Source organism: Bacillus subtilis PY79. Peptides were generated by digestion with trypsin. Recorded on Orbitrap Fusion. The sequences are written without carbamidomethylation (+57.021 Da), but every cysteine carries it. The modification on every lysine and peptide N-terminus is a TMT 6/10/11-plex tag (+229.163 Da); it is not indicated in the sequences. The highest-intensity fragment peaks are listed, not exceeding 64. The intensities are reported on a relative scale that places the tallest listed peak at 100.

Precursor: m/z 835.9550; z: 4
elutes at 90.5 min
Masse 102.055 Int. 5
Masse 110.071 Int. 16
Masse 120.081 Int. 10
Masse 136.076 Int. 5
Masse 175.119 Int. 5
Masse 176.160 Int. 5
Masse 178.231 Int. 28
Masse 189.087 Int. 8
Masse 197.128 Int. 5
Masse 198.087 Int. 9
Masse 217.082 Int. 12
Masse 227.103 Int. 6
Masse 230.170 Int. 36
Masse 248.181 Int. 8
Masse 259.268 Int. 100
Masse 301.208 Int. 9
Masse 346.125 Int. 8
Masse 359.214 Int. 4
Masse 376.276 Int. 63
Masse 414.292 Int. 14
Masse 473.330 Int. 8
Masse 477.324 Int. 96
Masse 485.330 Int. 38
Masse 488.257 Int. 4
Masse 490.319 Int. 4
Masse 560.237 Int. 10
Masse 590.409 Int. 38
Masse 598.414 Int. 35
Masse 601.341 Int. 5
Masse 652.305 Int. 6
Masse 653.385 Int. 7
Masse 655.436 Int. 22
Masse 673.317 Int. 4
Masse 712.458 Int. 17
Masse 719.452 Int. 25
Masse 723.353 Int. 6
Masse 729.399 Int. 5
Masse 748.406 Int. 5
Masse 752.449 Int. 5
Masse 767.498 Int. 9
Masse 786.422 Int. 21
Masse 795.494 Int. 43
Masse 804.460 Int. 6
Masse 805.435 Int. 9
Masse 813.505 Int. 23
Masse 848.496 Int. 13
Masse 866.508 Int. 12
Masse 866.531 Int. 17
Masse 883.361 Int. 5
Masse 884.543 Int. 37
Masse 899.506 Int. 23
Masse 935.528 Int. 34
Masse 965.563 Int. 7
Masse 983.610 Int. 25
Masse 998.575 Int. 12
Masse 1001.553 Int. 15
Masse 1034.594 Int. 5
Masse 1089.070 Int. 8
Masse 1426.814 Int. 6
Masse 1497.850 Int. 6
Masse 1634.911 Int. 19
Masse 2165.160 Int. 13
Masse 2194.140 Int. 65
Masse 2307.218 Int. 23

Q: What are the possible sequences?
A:
1. ALAIGGTAVGTGIN[Deamidated]AHPEFGELVSEEITK (prob. 95%)

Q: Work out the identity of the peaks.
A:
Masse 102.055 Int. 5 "imm. E"
Masse 110.071 Int. 16 "imm. H"
Masse 120.081 Int. 10 "imm. F"
Masse 136.076 Int. 5 "unassigned"
Masse 175.119 Int. 5 "unassigned"
Masse 176.160 Int. 5 "unassigned"
Masse 178.231 Int. 28 "unassigned"
Masse 189.087 Int. 8 "internal SE-CO"
Masse 197.128 Int. 5 "unassigned"
Masse 198.087 Int. 9 "unassigned"
Masse 217.082 Int. 12 "internal SE"
Masse 227.103 Int. 6 "internal PE"
Masse 230.170 Int. 36 "whole tag"
Masse 248.181 Int. 8 "unassigned"
Masse 259.268 Int. 100 "unassigned"
Masse 301.208 Int. 9 "b1+"
Masse 346.125 Int. 8 "internal SEE"
Masse 359.214 Int. 4 "unassigned"
Masse 376.276 Int. 63 "y1+"
Masse 414.292 Int. 14 "b2+"
Masse 473.330 Int. 8 "unassigned"
Masse 477.324 Int. 96 "y2+"
Masse 485.330 Int. 38 "b3+"
Masse 488.257 Int. 4 "unassigned"
Masse 490.319 Int. 4 "unassigned"
Masse 560.237 Int. 10 "internal PEFGE"
Masse 590.409 Int. 38 "y3+"
Masse 598.414 Int. 35 "b4+"
Masse 601.341 Int. 5 "unassigned"
Masse 652.305 Int. 6 "unassigned"
Masse 653.385 Int. 7 "unassigned"
Masse 655.436 Int. 22 "b5+"
Masse 673.317 Int. 4 "internal PEFGEL"
Masse 712.458 Int. 17 "b6+"
Masse 719.452 Int. 25 "y4+"
Masse 723.353 Int. 6 "unassigned"
Masse 729.399 Int. 5 "unassigned"
Masse 748.406 Int. 5 "unassigned"
Masse 752.449 Int. 5 "unassigned"
Masse 767.498 Int. 9 "unassigned"
Masse 786.422 Int. 21 "unassigned"
Masse 795.494 Int. 43 "b7-H2O+"
Masse 804.460 Int. 6 "unassigned"
Masse 805.435 Int. 9 "y12++"
Masse 813.505 Int. 23 "b7+"
Masse 848.496 Int. 13 "y5+"
Masse 866.508 Int. 12 "unassigned"
Masse 866.531 Int. 17 "b8-H2O+"
Masse 883.361 Int. 5 "unassigned"
Masse 884.543 Int. 37 "b8+"
Masse 899.506 Int. 23 "unassigned"
Masse 935.528 Int. 34 "y6+"
Masse 965.563 Int. 7 "unassigned"
Masse 983.610 Int. 25 "b9+"
Masse 998.575 Int. 12 "unassigned"
Masse 1001.553 Int. 15 "unassigned"
Masse 1034.594 Int. 5 "y7+"
Masse 1089.070 Int. 8 "b21-NH3++"
Masse 1426.814 Int. 6 "b14+"
Masse 1497.850 Int. 6 "b15+"
Masse 1634.911 Int. 19 "b16+"
Masse 2165.160 Int. 13 "unassigned"
Masse 2194.140 Int. 65 "b21+"
Masse 2307.218 Int. 23 "b22+"

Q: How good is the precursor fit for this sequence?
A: The calculated m/z comes out at 835.9565, for an error of -1.8 ppm.